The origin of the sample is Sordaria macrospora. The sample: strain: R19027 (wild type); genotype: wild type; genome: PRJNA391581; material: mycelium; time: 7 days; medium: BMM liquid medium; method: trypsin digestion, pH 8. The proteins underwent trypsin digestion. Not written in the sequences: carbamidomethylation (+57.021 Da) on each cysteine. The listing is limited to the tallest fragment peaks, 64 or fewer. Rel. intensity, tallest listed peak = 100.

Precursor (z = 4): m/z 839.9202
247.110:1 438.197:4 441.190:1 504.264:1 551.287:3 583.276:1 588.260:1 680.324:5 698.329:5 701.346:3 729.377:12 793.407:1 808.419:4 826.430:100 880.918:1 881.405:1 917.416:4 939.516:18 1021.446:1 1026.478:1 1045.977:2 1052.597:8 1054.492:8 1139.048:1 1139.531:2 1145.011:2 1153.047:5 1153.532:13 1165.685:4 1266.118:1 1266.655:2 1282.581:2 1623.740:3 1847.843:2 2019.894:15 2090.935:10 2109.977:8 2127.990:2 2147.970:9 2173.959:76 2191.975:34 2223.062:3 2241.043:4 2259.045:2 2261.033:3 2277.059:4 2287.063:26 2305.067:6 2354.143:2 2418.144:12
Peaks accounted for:
504.26 → y4
729.38 → y6 +PQ
826.43 → y7 +P
939.52 → y8 +L
1052.60 → y9 +I
1165.69 → y10 +L
247.11 → b2 +M[Oxidation]V
441.19 → b4 +GH
588.26 → b5 +F
701.35 → b6 +I
917.42 → b8 +SE
1153.53 → b10 +HV
1282.58 → b11 +E
1623.74 → b15
880.92 → b16++ +H
1847.84 → b17 +S
2019.89 → b19 +GD
2090.94 → b20 +A
1045.98 → b20++
2191.98 → b21 +T
2305.07 → b22 +L
1153.05 → b22++
2418.14 → b23 +I
1266.12 → b24++ +L
808.42 → y7-H2O
2127.99 → b21-CH4SO
2173.96 → b21-H2O
2287.06 → b22-H2O
2354.14 → b23-CH4SO
2277.06 → a22
438.20 → internal-PPQD
583.28 → internal-PQDLE
680.32 → internal-PPQDLE
Putative peptide: M[Oxidation]VGHFISEHVENAGVHSGDATLILPPQDLEK
Est. probability: 0.99
PTMs: oxidation on M1 | Molecular formula: C147H230N40O48S | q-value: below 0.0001 | Organism: Sordaria macrospora | Observed mass: 3355.652 Da | Order taken from the database: M1-V2, G3-H4, S7-E8, H9-V10, N12-V15, G18-D19, P26-Q27, D28-K31